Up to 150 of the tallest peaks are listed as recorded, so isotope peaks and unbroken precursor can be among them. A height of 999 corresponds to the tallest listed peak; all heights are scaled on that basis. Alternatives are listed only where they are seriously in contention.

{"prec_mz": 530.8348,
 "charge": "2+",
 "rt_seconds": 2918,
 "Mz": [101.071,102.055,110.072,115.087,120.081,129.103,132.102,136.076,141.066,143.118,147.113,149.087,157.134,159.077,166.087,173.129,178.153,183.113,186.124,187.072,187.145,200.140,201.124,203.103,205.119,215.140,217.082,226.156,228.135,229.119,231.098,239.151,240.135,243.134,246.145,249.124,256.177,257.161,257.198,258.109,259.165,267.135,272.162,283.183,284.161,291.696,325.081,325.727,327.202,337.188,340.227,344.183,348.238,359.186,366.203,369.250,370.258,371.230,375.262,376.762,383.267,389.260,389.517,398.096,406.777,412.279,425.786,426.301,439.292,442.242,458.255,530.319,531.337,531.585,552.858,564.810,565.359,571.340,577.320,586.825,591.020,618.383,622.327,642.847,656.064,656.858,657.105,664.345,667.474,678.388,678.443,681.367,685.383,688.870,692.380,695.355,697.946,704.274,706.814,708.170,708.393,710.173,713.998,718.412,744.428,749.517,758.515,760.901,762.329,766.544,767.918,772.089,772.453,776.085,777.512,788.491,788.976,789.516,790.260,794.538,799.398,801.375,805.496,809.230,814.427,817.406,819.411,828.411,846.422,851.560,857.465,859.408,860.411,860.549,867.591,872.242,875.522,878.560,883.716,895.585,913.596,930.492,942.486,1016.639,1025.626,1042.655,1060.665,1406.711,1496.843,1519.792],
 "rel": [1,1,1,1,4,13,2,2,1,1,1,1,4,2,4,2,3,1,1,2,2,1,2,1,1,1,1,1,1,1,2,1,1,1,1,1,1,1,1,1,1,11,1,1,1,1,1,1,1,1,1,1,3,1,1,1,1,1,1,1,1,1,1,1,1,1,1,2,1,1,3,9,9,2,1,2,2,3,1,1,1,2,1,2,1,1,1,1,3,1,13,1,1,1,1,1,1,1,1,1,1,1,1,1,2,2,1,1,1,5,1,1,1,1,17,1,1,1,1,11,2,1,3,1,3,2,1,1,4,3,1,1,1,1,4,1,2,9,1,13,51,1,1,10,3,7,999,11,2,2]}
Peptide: VRRVALVTF (90%)
Formula: C49H85N15O11; Calculated monoisotopic mass: 1059.6553 Da; Error: -0.2 ppm; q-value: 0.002; Source protein: Cullin-associated NEDD8-dissociated protein 1 (CAND1, Q86VP6); Protein positions: 1022-1030
Fragment ions:
ion	m/z
immonium F	120.081
y1	166.087
b2-NH3	239.151
y2-H2O	249.124
b2	256.177
y2	267.135
b5-NH3²⁺	283.183
b5²⁺	291.696
b6²⁺	348.238
y3	366.203
b7-NH3²⁺	389.260
b3	412.279
b8-H2O²⁺	439.292
b5-NH3	565.359
b6-NH3	678.443
a7	766.544
b7-NH3	777.512
b7	794.538
y7	805.496
a8	867.591
b8-NH3	878.560
b8	895.585
p	1060.665

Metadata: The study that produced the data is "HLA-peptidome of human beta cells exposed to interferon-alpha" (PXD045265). The analysed material came from Homo sapiens. Sample conditions: strain: ECN90 beta-cell line; material: pancreatic beta cells; treatment: interferon-alpha; fraction: odd HPLC fractions pool. Proteolytic digestion was not part of the sample preparation. Spectrometer: Q Exactive HF.